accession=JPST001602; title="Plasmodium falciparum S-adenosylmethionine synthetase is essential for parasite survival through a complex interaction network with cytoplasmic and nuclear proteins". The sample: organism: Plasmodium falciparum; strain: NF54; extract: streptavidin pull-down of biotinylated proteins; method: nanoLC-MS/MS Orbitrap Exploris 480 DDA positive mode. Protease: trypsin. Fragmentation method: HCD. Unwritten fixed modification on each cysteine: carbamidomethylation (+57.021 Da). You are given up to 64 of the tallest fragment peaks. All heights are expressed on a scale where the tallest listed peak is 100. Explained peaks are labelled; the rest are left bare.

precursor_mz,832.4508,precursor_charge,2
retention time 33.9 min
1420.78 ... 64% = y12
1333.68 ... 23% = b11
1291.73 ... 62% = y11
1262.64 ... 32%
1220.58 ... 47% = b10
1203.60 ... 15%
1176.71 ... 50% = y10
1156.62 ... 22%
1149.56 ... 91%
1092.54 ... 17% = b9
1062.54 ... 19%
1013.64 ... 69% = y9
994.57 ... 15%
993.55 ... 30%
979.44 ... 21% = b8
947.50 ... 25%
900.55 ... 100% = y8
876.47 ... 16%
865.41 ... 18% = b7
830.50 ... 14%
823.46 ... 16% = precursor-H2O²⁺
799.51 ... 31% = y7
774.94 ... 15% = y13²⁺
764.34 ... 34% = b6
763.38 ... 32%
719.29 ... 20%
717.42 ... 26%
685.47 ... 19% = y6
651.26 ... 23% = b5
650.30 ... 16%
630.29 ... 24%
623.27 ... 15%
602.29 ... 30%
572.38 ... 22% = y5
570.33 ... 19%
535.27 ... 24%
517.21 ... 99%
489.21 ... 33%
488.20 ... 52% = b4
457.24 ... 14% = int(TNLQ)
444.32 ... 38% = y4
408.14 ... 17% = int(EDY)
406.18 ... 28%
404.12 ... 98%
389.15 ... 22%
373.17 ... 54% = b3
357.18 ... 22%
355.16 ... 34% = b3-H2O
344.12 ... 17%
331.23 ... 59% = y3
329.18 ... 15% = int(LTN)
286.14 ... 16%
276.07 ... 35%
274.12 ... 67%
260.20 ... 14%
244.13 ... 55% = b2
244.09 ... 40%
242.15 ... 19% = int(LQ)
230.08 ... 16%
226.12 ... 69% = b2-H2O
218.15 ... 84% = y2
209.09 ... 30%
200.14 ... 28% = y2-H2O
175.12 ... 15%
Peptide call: DKEDYLTNLQILAK (99%)
Modified residues: none
Elemental formula: C74H122N18O25
Monoisotopic mass: 1662.8829 Da
Intensity explained: 53%